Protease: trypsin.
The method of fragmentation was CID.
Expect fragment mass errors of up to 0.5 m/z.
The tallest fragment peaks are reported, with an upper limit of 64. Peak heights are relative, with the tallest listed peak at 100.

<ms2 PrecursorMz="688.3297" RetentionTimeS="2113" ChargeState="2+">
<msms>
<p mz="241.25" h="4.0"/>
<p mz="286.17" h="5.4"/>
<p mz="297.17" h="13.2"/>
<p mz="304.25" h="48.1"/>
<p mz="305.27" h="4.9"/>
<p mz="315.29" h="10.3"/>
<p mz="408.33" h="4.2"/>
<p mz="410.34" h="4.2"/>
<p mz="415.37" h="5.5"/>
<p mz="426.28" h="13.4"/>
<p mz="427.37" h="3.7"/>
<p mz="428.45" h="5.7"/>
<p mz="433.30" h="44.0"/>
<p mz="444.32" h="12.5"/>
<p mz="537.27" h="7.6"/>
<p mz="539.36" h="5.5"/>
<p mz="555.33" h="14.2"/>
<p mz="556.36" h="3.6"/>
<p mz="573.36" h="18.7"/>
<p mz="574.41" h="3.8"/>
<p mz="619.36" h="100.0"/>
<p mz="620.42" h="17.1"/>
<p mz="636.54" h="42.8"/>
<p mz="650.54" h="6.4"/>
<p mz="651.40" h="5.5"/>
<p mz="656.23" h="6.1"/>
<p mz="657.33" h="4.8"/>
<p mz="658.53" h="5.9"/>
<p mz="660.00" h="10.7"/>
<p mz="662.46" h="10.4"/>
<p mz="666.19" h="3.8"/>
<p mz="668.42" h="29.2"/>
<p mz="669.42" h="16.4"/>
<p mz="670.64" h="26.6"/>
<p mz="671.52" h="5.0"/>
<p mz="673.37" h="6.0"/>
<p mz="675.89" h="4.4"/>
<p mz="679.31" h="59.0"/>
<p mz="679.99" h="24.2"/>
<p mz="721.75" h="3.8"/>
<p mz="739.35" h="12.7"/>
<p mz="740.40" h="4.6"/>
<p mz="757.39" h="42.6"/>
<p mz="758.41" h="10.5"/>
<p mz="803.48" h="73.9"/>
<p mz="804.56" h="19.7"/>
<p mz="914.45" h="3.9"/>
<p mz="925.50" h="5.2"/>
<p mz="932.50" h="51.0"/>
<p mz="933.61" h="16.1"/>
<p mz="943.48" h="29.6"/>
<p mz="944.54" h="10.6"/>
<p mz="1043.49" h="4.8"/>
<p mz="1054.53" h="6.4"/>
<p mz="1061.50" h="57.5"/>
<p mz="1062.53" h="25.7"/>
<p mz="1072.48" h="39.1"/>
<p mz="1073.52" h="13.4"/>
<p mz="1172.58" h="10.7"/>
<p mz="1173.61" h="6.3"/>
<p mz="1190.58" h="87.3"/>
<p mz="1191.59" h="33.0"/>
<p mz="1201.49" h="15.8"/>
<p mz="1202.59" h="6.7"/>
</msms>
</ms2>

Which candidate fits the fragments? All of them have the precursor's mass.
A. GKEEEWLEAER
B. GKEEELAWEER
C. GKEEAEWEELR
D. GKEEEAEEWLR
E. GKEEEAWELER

B, namely GKEEELAWEER.

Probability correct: 99%
Ion assignments: y2-H2O 286.17, b3-H2O 297.17, y2 304.25, b3 315.29, y3-H2O 415.37, b4-H2O 426.28, y3 433.30, b4 444.32, b5-H2O 555.33, b5 573.36, b5 13C 574.41, y4 619.36, y4 13C 620.42, y10++ 660.00, b6-H2O 668.42, b6-H2O 13C 669.42, y5-NH3 673.37, precursor-H2O++ 679.31, b7-H2O 739.35, b7 757.39, b7 13C 758.41, y6 803.48, y6 13C 804.56, y7-H2O 914.45, b8-H2O 925.50, y7 932.50, y7 13C 933.61, b8 943.48, b8 13C 944.54, y8-H2O 1043.49, b9-H2O 1054.53, y8 1061.50, y8 13C 1062.53, b9 1072.48, b9 13C 1073.52, y9-H2O 1172.58, y9 1190.58, y9 13C 1191.59, b10 1201.49, b10 13C 1202.59